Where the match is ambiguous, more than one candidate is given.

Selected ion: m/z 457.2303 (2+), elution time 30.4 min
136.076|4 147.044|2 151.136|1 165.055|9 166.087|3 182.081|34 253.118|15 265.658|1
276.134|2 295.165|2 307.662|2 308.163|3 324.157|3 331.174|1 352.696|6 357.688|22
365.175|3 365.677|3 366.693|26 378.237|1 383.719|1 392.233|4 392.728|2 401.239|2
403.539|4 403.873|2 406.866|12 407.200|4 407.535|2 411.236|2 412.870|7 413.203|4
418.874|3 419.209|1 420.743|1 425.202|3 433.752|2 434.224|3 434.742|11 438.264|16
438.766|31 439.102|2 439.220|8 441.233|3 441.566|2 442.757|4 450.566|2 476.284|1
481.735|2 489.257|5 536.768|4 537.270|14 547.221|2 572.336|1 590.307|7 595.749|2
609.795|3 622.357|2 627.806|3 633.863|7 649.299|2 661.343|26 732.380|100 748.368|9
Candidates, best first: {"GRAGFTAAY": "99%"}
Modified residues: none | Precursor error: +0.7 ppm | Share of listed intensity explained: 53% | Backbone bonds with an ion: 4 of 8 | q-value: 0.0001 | Measured neutral mass: 912.446 Da | Residues whose order the peaks leave open: G1-F5
Ions assigned:
m/z 136.076: Imm-Y
m/z 182.081: y1
m/z 253.118: y2
m/z 276.134: AGF internal
m/z 324.157: y3
m/z 331.174: b7^2
m/z 357.688: b8-H2O^2
m/z 366.693: b8^2
m/z 425.202: y4
m/z 489.257: b5
m/z 590.307: b6
m/z 661.343: b7
m/z 732.380: b8

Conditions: The sample comes from Homo sapiens. Sample details: material: CD34-enriched hematopoietic progenitor cells from mobilized blood; clinical group: benign (no hematological malignancy); extract: HLA class I peptides (W6/32 immunoaffinity); method: nano-LC-MS/MS, Orbitrap Fusion Lumos, CID, positive. The experiment did not involve protease digestion of the sample. Fragmentation was carried out by CID.